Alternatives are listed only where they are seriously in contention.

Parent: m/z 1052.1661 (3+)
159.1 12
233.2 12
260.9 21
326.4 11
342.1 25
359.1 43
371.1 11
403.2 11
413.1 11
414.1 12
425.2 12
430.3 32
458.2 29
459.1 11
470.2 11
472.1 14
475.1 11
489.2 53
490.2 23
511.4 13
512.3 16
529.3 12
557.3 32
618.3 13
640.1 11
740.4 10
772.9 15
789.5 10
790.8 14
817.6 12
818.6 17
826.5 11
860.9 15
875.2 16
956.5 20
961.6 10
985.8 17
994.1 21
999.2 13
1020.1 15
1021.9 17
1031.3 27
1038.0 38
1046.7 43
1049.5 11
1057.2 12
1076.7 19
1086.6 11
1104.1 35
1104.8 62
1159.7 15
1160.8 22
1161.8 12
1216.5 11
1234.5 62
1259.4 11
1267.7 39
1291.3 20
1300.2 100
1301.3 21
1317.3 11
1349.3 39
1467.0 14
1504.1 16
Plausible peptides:
#1 WGDVVMM[+15.9949]LTPDELQGDIYKESLEPNMK, favoured, 65%
#2 WGDVVM[+15.9949]MLTPDELQGDIYKESLEPNMK, outside chance, 30%
Source protein: Ketol-acid reductoisomerase (NADP(+)) (ilvC, A9VZF3)
Annotation for the leading candidate:
- Imm-W, 159.1
- b3, 359.1
- b4, 458.2
- b4 13C, 459.1
- y4, 489.2
- y4 13C, 490.2
- b5, 557.3
- y5, 618.3
- y7, 818.6
- y14^2, 826.5
- b9, 1049.5
- y19^2, 1104.1
- b19^2, 1104.8
- y20^2, 1160.8
- y21^2, 1234.5
- y23^2, 1349.3

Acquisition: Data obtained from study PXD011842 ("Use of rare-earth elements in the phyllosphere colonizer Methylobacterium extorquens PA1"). This one is from Methylorubrum extorquens PA1. Experimental condition: strain: PA1; material: bacterial cells. Peptides were generated by digestion with trypsin. MS2 spectra: HCD, acquired on Orbitrap Fusion. Fragments were measured at unit resolution, so match them within 0.5 m/z.